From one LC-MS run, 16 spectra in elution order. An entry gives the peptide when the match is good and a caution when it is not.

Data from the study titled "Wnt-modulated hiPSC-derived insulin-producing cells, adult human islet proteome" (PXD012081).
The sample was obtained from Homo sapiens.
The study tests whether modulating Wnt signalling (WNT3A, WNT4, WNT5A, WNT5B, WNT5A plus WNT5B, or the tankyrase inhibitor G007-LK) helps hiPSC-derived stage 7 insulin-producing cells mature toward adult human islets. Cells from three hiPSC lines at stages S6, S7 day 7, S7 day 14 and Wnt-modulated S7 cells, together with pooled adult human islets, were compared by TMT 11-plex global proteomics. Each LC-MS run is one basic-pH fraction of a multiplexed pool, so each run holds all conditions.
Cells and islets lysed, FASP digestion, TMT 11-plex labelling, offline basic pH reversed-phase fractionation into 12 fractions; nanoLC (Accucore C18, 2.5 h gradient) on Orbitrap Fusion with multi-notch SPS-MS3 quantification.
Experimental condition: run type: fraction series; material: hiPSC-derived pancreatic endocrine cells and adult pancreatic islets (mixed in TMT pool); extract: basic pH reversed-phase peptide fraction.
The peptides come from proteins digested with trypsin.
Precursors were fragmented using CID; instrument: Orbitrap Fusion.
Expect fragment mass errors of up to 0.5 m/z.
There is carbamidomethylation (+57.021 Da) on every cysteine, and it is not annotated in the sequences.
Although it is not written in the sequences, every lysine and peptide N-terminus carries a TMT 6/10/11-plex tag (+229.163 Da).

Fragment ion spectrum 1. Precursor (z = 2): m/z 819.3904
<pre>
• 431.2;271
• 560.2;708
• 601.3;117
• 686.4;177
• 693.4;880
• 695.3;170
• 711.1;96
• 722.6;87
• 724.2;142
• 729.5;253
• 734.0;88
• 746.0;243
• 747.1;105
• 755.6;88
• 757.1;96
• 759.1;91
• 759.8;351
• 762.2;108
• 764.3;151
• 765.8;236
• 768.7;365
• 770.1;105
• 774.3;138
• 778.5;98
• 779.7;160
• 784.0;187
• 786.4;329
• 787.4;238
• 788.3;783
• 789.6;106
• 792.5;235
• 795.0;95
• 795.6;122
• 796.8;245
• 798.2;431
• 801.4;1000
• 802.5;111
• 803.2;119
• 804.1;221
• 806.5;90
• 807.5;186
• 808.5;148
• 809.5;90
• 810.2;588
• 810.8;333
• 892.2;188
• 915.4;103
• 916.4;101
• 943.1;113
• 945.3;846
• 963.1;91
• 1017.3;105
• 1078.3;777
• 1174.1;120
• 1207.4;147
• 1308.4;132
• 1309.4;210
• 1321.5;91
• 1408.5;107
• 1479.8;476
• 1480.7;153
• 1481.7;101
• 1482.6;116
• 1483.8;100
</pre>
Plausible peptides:
1) SFGGDAQADEGQAR (very high, 99%)
Modified residues: only the fixed ones | Elemental formula: C64[13C]4H105N20[15N]O26 | Specificity: one end was not made by the enzyme
Assignments:
  431.2 y4
  560.2 y5
  945.3 y9
  1321.5 y13
  693.4 b5
  764.3 b6
  892.2 b7
  1078.3 b9
  1207.4 b10
  810.2 p-H2O^2+

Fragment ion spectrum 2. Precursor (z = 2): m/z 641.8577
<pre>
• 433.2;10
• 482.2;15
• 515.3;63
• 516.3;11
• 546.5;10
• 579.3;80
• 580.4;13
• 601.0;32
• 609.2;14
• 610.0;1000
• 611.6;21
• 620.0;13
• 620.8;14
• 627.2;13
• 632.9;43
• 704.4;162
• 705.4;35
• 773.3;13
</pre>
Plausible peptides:
1) SM[Oxidation]N[Deamidated]SALGK (low, 50%)
Assignments:
  704.4 y5
  579.3 b3
  632.9 p-H2O^2+
  580.4 b3 isotope
  705.4 y5 isotope

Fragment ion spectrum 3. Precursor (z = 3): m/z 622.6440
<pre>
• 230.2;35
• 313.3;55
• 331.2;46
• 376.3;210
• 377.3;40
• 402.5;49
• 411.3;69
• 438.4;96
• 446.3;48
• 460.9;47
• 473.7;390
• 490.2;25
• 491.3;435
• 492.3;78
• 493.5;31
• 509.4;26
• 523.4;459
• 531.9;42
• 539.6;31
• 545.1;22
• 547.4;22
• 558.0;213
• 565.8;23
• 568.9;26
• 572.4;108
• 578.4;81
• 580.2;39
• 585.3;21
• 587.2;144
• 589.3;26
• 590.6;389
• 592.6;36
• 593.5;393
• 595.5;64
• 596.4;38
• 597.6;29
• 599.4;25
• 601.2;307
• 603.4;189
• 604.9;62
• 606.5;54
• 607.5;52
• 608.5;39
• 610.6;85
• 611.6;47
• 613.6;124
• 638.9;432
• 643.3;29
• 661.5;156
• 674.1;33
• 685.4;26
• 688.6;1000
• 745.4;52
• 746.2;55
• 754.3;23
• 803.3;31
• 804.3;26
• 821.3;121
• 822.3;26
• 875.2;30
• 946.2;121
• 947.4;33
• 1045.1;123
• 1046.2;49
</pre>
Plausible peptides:
1) GCP[Oxidation]EDAAVCAVDK (moderate, 70%)
Assignments:
  376.3 y1
  491.3 y2
  590.6 y3
  661.5 y4
  821.3 y5
  460.9 y6^2+
  531.9 y8^2+
  438.4 b6^2+
  946.2 b7
  473.7 b7^2+
  523.4 b8^2+
  603.4 b9^2+
  638.9 b10^2+
  688.6 b11^2+
  572.4 y3-H2O
  377.3 y1 isotope
  492.3 y2 isotope
  822.3 y5 isotope
  947.4 b7 isotope

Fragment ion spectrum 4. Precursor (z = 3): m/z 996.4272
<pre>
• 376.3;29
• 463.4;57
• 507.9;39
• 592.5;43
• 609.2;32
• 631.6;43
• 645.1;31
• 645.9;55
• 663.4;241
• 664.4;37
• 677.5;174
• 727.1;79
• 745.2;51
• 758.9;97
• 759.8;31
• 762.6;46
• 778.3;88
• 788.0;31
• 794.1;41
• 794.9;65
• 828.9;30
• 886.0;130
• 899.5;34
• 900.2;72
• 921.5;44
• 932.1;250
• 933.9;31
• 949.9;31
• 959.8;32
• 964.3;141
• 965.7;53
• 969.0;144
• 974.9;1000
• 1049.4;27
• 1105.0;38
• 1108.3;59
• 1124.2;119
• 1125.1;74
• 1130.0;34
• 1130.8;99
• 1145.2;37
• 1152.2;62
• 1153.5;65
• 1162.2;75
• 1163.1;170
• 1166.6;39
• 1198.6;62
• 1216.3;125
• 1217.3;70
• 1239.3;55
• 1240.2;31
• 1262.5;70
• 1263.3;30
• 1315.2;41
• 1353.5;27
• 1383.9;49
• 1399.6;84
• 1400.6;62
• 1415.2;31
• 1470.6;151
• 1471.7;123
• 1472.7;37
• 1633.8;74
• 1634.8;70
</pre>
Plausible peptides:
1) QHM[Oxidation]ENEMAHYACDCWDAESK with an M+1 precursor (high, 90%)
2) QHMENEM[Oxidation]AHYACDCWDAESK with an M+1 precursor (very low, 5%)
Modified residues: oxidation on M3 | Elemental formula: C118[13C]8H186N32[15N]2O42S4
Assignments under the best match:
  376.3 y1
  463.4 y2
  663.4 y4
  778.3 y5
  964.3 y6
  1124.2 y7
  1399.6 y9
  1470.6 y10
  1633.8 y11
  886.0 y12^2+
  921.5 y13^2+
  1315.2 y19^2+
  507.9 b6^2+
  1216.3 b8
  1353.5 b9
  677.5 b9^2+
  758.9 b10^2+
  932.1 b13^2+
  1105.0 b15^2+
  1262.5 b18^2+
  664.4 y4 isotope
  1125.1 y7 isotope
  1217.3 b8 isotope
  1400.6 y9 isotope
  1471.7 y10 isotope
  1634.8 y11 isotope

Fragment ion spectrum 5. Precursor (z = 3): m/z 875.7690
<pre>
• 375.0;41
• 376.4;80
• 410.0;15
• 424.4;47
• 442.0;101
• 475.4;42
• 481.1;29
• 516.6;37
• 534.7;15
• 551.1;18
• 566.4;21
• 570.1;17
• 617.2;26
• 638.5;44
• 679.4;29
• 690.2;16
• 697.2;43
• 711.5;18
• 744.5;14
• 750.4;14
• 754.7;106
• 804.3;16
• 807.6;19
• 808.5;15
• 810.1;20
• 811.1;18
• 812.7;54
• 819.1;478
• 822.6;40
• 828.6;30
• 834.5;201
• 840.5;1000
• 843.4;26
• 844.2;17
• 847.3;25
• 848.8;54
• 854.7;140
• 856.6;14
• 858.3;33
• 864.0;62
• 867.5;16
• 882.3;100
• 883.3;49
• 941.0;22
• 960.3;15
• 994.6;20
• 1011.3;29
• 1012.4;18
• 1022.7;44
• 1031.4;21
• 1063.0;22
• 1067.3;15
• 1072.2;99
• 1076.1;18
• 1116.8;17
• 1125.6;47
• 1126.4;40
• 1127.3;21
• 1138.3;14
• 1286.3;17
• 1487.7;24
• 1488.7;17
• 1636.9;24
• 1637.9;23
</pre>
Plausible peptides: none found

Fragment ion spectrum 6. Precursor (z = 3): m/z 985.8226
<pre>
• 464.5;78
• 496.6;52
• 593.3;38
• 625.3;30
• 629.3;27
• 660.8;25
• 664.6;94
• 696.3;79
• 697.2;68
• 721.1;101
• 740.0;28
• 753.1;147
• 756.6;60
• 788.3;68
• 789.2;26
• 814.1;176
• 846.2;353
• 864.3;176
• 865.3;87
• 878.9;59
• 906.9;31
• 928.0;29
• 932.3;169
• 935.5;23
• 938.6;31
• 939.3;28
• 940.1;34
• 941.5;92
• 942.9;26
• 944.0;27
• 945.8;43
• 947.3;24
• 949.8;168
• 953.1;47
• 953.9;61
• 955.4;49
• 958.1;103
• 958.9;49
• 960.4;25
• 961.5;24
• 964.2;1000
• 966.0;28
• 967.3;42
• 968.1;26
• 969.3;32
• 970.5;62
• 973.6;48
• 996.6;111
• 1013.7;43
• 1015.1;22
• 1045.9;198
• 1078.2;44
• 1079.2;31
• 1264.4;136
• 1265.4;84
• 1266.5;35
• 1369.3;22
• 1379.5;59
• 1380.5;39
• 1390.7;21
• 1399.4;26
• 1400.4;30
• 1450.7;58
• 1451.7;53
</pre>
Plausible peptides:
1) AM[Oxidation]AKDEEAALADGEDVPYENSVR with an M+1 precursor (very high, 99%)
Modified residues: oxidation on M2 | Elemental formula: C119[13C]8H202N30[15N]2O46S
Assignments:
  864.3 y7
  1264.4 y11
  1379.5 y12
  1450.7 y13
  753.1 b10^2+
  788.3 b11^2+
  846.2 b12^2+
  996.6 b15^2+
  1045.9 b16^2+
  1390.7 b22^2+
  865.3 y7 isotope
  1265.4 y11 isotope
  1380.5 y12 isotope
  1451.7 y13 isotope

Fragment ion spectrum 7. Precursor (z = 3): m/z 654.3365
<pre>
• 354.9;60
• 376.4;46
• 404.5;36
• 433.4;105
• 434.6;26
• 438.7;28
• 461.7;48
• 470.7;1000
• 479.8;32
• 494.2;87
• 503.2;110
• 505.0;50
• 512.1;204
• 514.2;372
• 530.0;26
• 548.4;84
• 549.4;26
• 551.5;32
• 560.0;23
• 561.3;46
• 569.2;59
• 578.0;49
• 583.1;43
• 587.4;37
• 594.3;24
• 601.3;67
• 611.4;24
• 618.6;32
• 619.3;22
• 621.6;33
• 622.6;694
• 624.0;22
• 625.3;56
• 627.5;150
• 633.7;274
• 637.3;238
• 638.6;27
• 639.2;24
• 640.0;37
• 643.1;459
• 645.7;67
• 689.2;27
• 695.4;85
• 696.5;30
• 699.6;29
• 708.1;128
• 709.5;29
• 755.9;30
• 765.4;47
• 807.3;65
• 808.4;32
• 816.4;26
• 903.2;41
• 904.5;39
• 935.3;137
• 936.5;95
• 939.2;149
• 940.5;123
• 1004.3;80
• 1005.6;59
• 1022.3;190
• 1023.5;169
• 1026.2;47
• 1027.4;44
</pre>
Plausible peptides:
1) MAIM[Dioxidation]VQSPM[Oxidation]FDGK (low, 60%)
2) M[Dioxidation]AIMVQSPM[Oxidation]FDGK (very low, 20%)
3) MAIM[Dioxidation]VQSP[Oxidation]MFDGK (very low, 5%)
Assignments under the best match:
  433.4 y2
  548.4 y3
  695.4 y4
  939.2 y6
  470.7 y6^2+
  514.2 y7^2+
  627.5 y9^2+
  708.1 b4
  807.3 b5
  935.3 b6
  1022.3 b7
  512.1 b7^2+
  633.7 b9^2+
  1004.3 b7-H2O
  434.6 y2 isotope
  549.4 y3 isotope
  696.5 y4 isotope
  808.4 b5 isotope

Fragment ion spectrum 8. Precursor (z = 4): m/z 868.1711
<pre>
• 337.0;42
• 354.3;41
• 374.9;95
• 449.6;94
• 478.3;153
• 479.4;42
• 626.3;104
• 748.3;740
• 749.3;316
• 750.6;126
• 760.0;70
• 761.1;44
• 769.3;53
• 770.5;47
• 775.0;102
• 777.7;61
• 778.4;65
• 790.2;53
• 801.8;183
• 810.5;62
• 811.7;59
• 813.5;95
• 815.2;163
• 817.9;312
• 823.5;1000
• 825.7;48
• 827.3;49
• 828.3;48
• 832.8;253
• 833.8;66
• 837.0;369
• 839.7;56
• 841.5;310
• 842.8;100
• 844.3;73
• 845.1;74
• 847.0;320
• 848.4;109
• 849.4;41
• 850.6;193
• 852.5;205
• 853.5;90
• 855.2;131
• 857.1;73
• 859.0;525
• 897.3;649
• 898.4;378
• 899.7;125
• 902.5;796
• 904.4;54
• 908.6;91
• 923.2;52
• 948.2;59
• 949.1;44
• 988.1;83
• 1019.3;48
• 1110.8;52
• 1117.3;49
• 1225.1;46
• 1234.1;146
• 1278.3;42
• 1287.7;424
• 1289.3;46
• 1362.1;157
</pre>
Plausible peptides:
1) FTPPPQPQQCM[Dioxidation]EFDKEATVPCSATGR (low, 40%)
Assignments:
  748.3 y7
  847.0 y8
  948.2 y9
  1019.3 y10
  478.3 b2
  769.3 b5
  897.3 b6
  1362.1 b19^2+
  801.8 y13-H2O^2+
  479.4 b2 isotope
  749.3 y7 isotope
  898.4 b6 isotope

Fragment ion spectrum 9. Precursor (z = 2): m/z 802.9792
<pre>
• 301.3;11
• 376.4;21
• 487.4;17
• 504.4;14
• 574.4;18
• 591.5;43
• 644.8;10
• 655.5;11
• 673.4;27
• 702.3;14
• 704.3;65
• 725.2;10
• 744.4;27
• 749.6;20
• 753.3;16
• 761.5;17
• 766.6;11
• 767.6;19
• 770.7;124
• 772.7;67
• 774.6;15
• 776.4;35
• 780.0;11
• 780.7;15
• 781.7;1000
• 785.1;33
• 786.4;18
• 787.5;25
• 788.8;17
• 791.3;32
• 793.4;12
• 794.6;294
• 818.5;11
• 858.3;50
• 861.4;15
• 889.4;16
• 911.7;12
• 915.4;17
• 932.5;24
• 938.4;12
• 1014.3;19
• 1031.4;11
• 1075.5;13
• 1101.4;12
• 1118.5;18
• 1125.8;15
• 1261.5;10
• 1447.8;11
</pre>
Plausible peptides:
1) AWSVAR[Deamidated]LSQK (high, 90%)
Modified residues: citrullination on R6 | Elemental formula: C67[13C]8H123N17[15N]2O19
Assignments:
  376.4 y1
  591.5 y3
  704.3 y4
  932.5 y6
  673.4 b4
  744.4 b5

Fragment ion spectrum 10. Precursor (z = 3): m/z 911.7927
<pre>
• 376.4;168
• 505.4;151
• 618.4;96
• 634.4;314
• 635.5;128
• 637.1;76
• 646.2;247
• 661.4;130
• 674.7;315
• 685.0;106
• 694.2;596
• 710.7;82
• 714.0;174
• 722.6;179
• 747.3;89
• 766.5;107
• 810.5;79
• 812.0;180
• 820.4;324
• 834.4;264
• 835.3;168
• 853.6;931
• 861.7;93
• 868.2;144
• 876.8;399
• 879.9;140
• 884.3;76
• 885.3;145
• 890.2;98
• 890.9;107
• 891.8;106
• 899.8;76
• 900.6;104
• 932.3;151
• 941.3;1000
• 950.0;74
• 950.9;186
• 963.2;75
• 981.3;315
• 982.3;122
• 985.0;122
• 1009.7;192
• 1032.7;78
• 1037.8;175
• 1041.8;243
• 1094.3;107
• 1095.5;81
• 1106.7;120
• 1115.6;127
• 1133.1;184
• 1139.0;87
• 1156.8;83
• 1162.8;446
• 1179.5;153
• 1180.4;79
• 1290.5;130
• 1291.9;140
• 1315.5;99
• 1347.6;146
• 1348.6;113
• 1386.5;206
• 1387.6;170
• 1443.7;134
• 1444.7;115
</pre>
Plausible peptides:
1) QM[Dioxidation]NMSPPPGNAGPVIM[Oxidation]SIEEK (moderate, 75%)
2) QMNM[Dioxidation]SPPPGNAGPVIM[Oxidation]SIEEK (very low, 10%)
Assignments under the best match:
  376.4 y1
  505.4 y2
  634.4 y3
  747.3 y4
  834.4 y5
  981.3 y6
  1290.5 y9
  1347.6 y10
  674.7 y10^2+
  941.3 y16^2+
  766.5 b4
  853.6 b5
  1315.5 b10
  1386.5 b11
  694.2 b11^2+
  1443.7 b12
  722.6 b12^2+
  820.4 b14^2+
  876.8 b15^2+
  950.9 b16^2+
  884.3 y15-NH3^2+
  618.4 b3-NH3
  685.0 b11-H2O^2+
  868.2 b15-H2O^2+
  985.0 y17^2+ or b17-H2O^2+
  1179.5 b20^2+ or y20-H2O^2+
  635.5 y3 isotope
  835.3 y5 isotope
  982.3 y6 isotope
  1348.6 y10 isotope
  1387.6 b11 isotope
  1444.7 b12 isotope

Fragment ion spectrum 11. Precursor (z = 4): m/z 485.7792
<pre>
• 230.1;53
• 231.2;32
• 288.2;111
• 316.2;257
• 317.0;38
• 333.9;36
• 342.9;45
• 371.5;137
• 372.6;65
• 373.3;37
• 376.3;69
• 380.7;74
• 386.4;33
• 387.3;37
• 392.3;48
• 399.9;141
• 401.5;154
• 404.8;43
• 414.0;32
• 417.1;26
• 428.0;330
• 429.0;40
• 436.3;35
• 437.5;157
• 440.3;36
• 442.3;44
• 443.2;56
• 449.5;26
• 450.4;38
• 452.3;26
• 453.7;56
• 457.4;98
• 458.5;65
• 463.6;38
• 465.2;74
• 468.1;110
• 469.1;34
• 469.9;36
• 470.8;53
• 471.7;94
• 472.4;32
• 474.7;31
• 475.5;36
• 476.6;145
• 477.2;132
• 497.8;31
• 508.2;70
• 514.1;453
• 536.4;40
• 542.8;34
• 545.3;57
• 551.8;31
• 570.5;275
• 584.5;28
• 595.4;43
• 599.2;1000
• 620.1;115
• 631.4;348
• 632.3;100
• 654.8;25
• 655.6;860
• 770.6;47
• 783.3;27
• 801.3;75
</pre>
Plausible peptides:
1) FRHENIIGIN[Deamidated]DIIR (high, 85%)
Modified residues: deamidation on N10 | Elemental formula: C84[13C]4H143N24[15N]O24
Assignments:
  288.2 y2
  631.4 y5
  316.2 y5^2+
  457.4 b5^2+
  570.5 b7^2+
  599.2 b8^2+
  399.9 b8^3+
  655.6 b9^2+
  437.5 b9^3+
  401.5 y7^2+ or y3
  632.3 y5 isotope

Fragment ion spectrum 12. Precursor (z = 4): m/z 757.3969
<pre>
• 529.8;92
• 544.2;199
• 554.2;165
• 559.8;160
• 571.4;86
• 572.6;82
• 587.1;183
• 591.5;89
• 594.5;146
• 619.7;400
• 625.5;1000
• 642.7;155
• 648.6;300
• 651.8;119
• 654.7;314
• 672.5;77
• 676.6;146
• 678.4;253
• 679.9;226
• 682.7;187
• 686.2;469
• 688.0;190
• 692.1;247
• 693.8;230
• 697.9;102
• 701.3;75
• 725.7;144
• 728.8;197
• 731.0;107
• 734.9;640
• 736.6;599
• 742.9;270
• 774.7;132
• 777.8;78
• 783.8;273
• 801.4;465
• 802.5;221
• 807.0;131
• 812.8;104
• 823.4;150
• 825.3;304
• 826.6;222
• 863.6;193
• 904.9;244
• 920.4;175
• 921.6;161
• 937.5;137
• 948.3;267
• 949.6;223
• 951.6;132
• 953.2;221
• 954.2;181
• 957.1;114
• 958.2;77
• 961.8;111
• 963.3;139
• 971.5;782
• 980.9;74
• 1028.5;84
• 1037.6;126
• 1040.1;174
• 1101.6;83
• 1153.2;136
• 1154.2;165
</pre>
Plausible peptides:
1) ISELEFHTDKVDSIQFSNTSNR with an M+1 precursor (low, 45%)
2) ISELEFHTDKVDSIQ[Deamidated]FSNTSNR (very low, 5%)
Assignments under the best match:
  678.4 y6
  825.3 y7
  672.5 b4
  801.4 b5
  948.3 b6
  980.9 b13^2+
  920.4 y14^2+ or a6
  802.5 b5 isotope

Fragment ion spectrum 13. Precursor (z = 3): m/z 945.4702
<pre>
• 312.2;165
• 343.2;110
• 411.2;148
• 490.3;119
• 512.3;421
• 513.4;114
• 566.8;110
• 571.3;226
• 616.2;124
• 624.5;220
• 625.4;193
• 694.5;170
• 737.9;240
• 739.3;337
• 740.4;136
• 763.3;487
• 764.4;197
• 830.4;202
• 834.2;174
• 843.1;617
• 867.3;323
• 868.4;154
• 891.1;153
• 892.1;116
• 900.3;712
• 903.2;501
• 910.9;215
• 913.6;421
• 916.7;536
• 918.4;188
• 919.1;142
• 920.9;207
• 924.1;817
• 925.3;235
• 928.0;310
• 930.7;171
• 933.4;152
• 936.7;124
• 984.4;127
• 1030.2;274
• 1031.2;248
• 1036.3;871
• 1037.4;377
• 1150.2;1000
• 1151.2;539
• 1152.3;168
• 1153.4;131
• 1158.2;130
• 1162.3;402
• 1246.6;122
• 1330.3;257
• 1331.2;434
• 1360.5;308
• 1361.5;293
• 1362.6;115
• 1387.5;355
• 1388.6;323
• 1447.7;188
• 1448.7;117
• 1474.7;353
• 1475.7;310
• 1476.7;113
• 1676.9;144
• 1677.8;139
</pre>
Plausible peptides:
1) LFGTDGTDNPLSGGDQYQNITVHR (very high, 99%)
Modified residues: only the fixed ones | Elemental formula: C119[13C]4H189N34[15N]O42 | Specificity: one end was not made by the enzyme
Assignments:
  312.2 y2
  411.2 y3
  512.3 y4
  739.3 y6
  867.3 y7
  1030.2 y8
  1387.5 y12
  694.5 y12^2+
  1474.7 y13
  737.9 y13^2+
  843.1 y15^2+
  900.3 y16^2+
  1246.6 y23^2+
  343.2 b1
  490.3 b2
  763.3 b5
  1150.2 b9
  1360.5 b11
  1447.7 b12
  1676.9 b15
  903.2 b16^2+
  984.4 b17^2+
  1162.3 b20^2+
  1036.3 b8 or y19^2+
  1330.3 y11 or b23^2+
  513.4 y4 isotope
  740.4 y6 isotope
  764.4 b5 isotope
  868.4 y7 isotope
  1151.2 b9 isotope
  1361.5 b11 isotope
  1388.6 y12 isotope
  1448.7 b12 isotope
  1475.7 y13 isotope
  1677.8 b15 isotope

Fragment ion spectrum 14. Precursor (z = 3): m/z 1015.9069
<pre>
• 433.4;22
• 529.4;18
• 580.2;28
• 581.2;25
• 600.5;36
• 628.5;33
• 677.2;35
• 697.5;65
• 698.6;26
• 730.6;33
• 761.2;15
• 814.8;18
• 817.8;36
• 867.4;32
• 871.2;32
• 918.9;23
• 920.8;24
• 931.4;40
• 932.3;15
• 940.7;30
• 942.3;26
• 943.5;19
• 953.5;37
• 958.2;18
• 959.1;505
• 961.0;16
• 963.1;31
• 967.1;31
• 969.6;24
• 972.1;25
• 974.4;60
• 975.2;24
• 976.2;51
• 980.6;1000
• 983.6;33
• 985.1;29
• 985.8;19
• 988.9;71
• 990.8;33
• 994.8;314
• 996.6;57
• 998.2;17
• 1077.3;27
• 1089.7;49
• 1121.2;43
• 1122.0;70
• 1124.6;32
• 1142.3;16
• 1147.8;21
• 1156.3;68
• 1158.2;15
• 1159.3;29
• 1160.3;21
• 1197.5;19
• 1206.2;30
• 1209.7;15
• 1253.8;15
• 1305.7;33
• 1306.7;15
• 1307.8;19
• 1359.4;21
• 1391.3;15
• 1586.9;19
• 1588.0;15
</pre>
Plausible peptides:
1) VLSVCP[Oxidation]SNKPAIVEAGGM[Oxidation]QALGK (very low, 35%)
Assignments:
  433.4 y2
  1305.7 y11
  1586.9 y14
  1359.4 y22^2+
  628.5 b4
  730.6 b9^2+
  871.2 b12^2+
  920.8 b13^2+
  985.1 b14^2+
  1306.7 y11 isotope
  1588.0 y14 isotope

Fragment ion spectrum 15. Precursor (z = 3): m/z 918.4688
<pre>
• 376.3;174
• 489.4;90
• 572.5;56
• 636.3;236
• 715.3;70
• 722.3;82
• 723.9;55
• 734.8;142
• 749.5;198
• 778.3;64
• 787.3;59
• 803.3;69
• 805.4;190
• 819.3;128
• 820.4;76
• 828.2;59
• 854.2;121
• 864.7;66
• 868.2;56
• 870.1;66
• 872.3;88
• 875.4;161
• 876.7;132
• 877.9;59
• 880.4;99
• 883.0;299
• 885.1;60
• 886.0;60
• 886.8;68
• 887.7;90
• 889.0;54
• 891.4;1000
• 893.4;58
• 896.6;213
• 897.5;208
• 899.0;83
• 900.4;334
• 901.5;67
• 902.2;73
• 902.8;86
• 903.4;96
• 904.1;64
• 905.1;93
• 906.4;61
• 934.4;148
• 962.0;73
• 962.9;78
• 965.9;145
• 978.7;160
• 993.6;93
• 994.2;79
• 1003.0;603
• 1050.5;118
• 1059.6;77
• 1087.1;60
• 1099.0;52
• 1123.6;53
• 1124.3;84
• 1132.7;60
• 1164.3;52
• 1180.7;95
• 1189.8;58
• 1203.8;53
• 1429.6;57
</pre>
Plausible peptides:
1) W[Oxidation]QASSLPADDLCTENAIM[Oxidation]LK (moderate, 70%)
Assignments:
  376.3 y1
  489.4 y2
  636.3 y3
  749.5 y4
  870.1 y13^2+
  805.4 b5
  1429.6 b11
  715.3 b11^2+
  1003.0 b16^2+
  1059.6 b17^2+
  900.4 b6-H2O
  1050.5 b17-H2O^2+
  1180.7 b19-H2O^2+

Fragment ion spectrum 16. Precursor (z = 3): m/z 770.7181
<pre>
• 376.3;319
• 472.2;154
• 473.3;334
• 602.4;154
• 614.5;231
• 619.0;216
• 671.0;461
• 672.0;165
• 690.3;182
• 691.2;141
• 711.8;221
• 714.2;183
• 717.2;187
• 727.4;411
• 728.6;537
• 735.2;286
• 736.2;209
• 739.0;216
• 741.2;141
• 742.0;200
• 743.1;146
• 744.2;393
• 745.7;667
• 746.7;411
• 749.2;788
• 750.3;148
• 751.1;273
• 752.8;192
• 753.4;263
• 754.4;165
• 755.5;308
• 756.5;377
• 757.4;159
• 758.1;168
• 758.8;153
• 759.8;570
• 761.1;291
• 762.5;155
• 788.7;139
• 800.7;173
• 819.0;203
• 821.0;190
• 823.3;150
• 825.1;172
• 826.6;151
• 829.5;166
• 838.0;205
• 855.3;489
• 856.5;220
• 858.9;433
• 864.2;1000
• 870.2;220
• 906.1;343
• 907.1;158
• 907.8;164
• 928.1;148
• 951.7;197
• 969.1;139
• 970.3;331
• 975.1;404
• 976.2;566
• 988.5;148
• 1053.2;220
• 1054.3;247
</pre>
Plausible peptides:
1) IIGTLQN[Deamidated]SAEFSEAFHCR (high, 85%)
2) IIGTLQ[Deamidated]NSAEFSEAFHCR (very low, 5%)
Modified residues: deamidation on N7 | Elemental formula: C98[13C]4H157N26[15N]O32S
Assignments under the best match:
  619.0 y4
  690.3 y5
  819.0 y6
  906.1 y7
  1053.2 y8
  671.0 y11^2+
  728.6 y12^2+
  928.1 y16^2+
  727.4 b5
  855.3 b6
  970.3 b7
  988.5 b16^2+
  856.5 b6 isotope
  907.1 y7 isotope